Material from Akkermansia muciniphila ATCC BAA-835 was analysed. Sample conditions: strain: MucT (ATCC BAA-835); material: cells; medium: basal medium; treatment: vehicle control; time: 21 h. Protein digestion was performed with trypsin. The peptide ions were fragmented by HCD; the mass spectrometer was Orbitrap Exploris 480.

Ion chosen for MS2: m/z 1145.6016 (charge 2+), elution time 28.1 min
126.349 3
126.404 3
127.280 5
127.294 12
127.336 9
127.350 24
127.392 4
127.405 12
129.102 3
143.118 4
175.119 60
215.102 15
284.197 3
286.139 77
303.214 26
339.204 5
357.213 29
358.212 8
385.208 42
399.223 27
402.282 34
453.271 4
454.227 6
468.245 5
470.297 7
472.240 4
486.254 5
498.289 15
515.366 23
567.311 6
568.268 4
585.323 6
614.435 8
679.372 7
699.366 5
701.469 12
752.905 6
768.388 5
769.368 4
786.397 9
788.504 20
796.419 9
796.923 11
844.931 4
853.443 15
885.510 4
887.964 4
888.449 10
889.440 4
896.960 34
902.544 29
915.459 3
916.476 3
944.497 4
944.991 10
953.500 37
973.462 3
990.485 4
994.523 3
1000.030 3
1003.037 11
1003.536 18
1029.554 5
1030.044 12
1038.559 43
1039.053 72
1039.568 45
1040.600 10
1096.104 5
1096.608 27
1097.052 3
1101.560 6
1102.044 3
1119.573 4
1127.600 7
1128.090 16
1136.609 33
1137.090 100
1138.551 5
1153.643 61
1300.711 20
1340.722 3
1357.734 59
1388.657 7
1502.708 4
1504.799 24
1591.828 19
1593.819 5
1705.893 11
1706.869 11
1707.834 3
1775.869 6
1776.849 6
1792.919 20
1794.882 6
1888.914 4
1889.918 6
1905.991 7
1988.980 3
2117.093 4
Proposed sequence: VDAVLSNSFGFGGHNSSVIVKR, 99%
Modified residues: none; Monoisotopic mass: 2289.1866 Da; Mass error: +0.9 ppm; Bond coverage: 18 of 21; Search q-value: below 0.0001; From protein: 3-oxoacyl-[acyl-carrier-protein] synthase 2 (Amuc_1327, B2UKM8); Location: 392-413; Order not shown by the fragments: V1-D2, G12-H14
Fragment ions: {"175.119": "y1+", "303.214": "y2+", "402.282": "y3+", "515.366": "y4+", "614.435": "y5+", "701.469": "y6+", "788.504": "y7+", "902.544": "y8+", "1153.643": "y11+", "1300.711": "y12+", "1357.734": "y13+", "679.372": "y13++", "1504.799": "y14+", "752.905": "y14++", "1591.828": "y15+", "796.419": "y15++", "1705.893": "y16+", "853.443": "y16++", "1792.919": "y17+", "896.960": "y17++", "1905.991": "y18+", "953.500": "y18++", "1003.037": "y19++", "1038.559": "y20++", "215.102": "b2+", "286.139": "b3+", "385.208": "b4+", "498.289": "b5+", "585.323": "b6+", "699.366": "b7+", "786.397": "b8+", "990.485": "b10+", "1388.657": "b14+", "1502.708": "b15+", "1888.914": "b19+", "885.510": "y8-NH3+", "844.931": "y16-NH3++", "888.449": "y17-NH3++", "944.497": "y18-H2O++", "944.991": "y18-NH3++", "994.523": "y19-NH3++", "1029.554": "y20-H2O++", "1030.044": "y20-NH3++", "567.311": "b6-H2O+", "768.388": "b8-H2O+", "769.368": "b8-NH3+", "915.459": "b9-H2O+", "973.462": "b10-NH3+", "357.213": "a4+", "470.297": "a5+", "1137.090": "precursor-NH3++", "284.197": "int(AVL)", "399.223": "int(DAVL)", "796.923": "y15++ isotope", "1003.536": "y19++ isotope", "1039.053": "y20++ isotope", "1889.918": "b19+ isotope"}